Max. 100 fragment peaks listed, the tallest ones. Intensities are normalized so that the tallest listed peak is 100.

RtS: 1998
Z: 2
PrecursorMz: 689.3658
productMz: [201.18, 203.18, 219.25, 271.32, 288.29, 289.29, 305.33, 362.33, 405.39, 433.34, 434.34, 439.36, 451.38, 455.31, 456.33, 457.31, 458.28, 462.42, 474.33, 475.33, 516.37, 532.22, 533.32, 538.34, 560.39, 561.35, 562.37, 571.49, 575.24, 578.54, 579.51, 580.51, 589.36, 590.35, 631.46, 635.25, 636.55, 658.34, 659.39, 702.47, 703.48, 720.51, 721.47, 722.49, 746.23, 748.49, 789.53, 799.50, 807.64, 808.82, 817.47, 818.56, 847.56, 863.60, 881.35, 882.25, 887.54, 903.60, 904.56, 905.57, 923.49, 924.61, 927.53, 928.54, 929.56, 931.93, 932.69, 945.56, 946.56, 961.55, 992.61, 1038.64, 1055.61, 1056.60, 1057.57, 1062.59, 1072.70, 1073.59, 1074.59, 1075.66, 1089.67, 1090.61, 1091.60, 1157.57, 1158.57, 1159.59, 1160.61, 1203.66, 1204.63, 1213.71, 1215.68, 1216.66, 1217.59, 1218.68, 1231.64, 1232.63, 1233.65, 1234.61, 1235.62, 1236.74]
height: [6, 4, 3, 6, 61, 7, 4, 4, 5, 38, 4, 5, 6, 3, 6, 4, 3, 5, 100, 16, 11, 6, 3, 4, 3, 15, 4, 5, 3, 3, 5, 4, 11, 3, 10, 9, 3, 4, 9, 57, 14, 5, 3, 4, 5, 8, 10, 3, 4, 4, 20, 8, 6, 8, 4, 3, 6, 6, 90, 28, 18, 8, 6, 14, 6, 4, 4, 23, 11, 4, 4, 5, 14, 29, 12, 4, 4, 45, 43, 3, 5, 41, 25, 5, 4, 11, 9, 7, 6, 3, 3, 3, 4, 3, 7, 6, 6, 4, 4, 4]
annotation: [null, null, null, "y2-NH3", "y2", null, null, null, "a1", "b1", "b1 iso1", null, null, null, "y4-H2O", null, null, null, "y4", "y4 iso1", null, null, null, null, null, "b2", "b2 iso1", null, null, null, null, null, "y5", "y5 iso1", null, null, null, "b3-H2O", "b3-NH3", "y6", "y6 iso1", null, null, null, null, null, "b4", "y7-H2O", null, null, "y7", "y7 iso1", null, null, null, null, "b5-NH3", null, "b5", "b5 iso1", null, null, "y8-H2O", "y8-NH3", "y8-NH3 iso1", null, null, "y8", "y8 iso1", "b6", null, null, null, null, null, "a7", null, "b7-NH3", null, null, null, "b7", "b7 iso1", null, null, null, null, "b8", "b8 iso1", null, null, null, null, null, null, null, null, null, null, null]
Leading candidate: (itraq8)-QQDLDGELR
P(correct): 99%
Chemical formula: C50[13C]7H96N17[15N]O21
Calculated monoisotopic mass: 1376.7203 Da
Intensity explained: 63%
Bonds covered: 8 of 8
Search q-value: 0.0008
Protein: Cell division cycle 5-like protein (Cdc5l, O08837)
Precursor neutral mass: 1376.717 Da
Order not fixed by the main ion series: none

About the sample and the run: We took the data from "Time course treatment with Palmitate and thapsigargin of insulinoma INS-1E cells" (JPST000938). The sample comes from Rattus rattus. Sample details: material: INS-1E insulinoma cells; strain: INS-1E. The proteins underwent trypsin digestion. Data were collected with CID fragmentation on LTQ Orbitrap Velos. Fragment m/z values are accurate only to about 0.5.